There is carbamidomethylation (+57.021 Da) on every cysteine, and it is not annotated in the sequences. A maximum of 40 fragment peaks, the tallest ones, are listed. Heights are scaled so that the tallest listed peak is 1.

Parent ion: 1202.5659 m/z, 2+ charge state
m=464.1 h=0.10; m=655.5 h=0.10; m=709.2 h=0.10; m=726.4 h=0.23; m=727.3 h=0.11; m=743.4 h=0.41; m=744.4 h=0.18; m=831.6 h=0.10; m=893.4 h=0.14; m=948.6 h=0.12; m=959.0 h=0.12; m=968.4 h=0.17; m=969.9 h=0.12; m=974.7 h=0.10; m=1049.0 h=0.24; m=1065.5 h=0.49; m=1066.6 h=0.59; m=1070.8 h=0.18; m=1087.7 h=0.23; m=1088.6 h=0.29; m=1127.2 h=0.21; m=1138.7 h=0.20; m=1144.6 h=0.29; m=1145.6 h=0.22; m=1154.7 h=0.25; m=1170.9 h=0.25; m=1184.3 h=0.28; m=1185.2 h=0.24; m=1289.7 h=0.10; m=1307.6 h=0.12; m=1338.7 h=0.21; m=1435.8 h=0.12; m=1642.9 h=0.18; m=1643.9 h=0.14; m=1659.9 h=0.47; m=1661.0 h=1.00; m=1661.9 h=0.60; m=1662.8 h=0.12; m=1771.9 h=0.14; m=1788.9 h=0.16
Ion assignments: [(893.4, "y7"), (1065.5, "y9 +GD"), (1307.6, "y11 +Q[+0.9840]L"), (1435.8, "y12 +Q"), (1661.0, "y14 +PQ"), (1788.9, "y15 +Q"), (959.0, "y16^2+ +Q"), (743.4, "b7"), (968.4, "b9 +PQ"), (1338.7, "b12 +QQ[+0.9840]L"), (1289.7, "y11-H2O"), (726.4, "b7-NH3"), (727.3, "b7-NH3 13C"), (744.4, "b7 13C"), (1661.9, "y14 13C")]
Candidates:
- VSSNVQQPQQQ[+0.9840]LGDM[+15.9949]ENNLEK with an M+1 precursor: weak, 60%
- VSSNVQQPQQ[+0.9840]QLGDM[+15.9949]ENNLEK with an M+1 precursor: very weak, 5%
Precursor neutral mass: 2403.117 Da (M+1 peak)

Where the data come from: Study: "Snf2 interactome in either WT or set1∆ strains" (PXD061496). Sampled organism(s): Saccharomyces cerevisiae. The study asks whether the histone H3K4 methyltransferase complex SET1C/COMPASS interacts with and methylates the SWI/SNF remodeler subunit Snf2 in vivo. GFP-tagged Snf2 was affinity-purified with GFP nanobodies from wild-type and set1 deletion yeast strains (three biological replicates each, plus untagged controls), and co-purifying proteins and modifications were identified by LC-MS/MS. Sample details: material: Snf2-GFP affinity purification; extract: GFP nanobody pull-down, in-gel trypsin digest. The peptides come from proteins digested with trypsin. For these measurements the instrument was Orbitrap Fusion. Fragment tolerance: 0.5 m/z.